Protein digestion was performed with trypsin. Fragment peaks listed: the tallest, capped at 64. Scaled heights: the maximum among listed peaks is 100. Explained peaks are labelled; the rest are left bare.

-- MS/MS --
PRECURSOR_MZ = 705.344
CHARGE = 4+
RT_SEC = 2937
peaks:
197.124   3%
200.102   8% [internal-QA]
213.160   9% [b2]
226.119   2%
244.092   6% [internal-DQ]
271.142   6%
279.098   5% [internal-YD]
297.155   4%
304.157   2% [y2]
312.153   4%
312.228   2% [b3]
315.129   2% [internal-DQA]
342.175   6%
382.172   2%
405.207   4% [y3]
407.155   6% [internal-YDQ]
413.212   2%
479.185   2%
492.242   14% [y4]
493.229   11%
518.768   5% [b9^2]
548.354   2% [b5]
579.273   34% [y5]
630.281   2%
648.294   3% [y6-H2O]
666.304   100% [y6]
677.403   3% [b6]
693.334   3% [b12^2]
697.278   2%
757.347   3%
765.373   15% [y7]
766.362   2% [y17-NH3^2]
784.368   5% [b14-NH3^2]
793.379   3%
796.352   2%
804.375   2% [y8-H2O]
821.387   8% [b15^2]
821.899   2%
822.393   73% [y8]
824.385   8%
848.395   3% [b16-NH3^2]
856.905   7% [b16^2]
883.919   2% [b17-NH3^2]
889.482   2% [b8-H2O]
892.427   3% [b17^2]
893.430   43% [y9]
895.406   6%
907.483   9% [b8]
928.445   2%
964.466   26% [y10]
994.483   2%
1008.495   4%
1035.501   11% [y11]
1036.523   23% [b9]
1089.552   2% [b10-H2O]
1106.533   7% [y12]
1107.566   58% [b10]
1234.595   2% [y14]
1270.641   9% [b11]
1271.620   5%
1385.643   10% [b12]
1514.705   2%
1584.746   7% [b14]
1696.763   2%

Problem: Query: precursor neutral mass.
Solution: The calculation (m/z − 1.00728) × 4 returns 2817.347 Da.

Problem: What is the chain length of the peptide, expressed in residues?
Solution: Residues: 28.

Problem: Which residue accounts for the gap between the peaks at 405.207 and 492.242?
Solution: Here the gap is 87.035, a match for serine (S) with its residue mass of 87.032.

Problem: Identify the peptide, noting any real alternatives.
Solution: {"LVVVHETEEAYDQAGAAAAAGVSSSTER": "confident"}